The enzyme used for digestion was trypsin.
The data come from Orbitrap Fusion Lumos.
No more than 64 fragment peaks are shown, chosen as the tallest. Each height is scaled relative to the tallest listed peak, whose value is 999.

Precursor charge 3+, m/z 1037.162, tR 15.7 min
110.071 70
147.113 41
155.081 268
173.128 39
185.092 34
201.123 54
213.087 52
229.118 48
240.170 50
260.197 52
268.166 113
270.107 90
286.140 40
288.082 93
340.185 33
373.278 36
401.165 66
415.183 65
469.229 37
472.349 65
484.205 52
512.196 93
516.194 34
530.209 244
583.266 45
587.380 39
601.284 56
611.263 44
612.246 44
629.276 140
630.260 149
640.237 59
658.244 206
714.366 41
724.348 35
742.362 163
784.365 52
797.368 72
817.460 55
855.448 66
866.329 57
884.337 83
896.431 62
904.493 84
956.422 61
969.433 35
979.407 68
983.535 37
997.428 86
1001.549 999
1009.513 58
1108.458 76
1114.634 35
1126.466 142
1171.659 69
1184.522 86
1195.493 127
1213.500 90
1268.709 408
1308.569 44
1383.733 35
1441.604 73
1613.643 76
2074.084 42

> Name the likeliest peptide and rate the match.
EEDFHPELESLDGDLDPGLPSTEDVILK
Estimated confidence: almost certain, 99%
Not ruled out: n/a

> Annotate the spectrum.
110.07 → H immonium
147.11 → y_1
155.08 → int(PG)
173.13 → int(SL-28)
185.09 → int(PS)
201.12 → int(SL)
213.09 → int(DP)
229.12 → int(LD)
260.20 → y_2
268.17 → int(PGL)
270.11 → int(DPG)
286.14 → int(LDG)
288.08 → int(DGD)
340.19 → int(PEL)
373.28 → y_3
401.17 → int(LDGD)
415.18 → int(PSTE)
469.23 → int(PELE)
472.35 → y_4
530.21 → int(PSTED)
587.38 → y_5
629.28 → int(PSTEDV)
640.24 → b_5-18
658.24 → b_5
817.46 → y_7
866.33 → b_7-18
884.34 → b_7
904.49 → y_8
969.43 → a_8
979.41 → b_8-18
983.54 → y_9-18
997.43 → b_8
1001.55 → y_9
1108.46 → b_9-18
1114.63 → y_10
1126.47 → b_9
1171.66 → y_11
1195.49 → b_10-18
1213.50 → b_10
1268.71 → y_12
1308.57 → b_11-18
1383.73 → y_13
1441.60 → b_12
1613.64 → b_14

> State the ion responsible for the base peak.
m/z 1001.549 is y_9: the last 9 residues (PSTEDVILK), charge 1+.

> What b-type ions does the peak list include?
b5, b7, b8, b9, b10, b12 and b14.

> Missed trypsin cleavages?
No.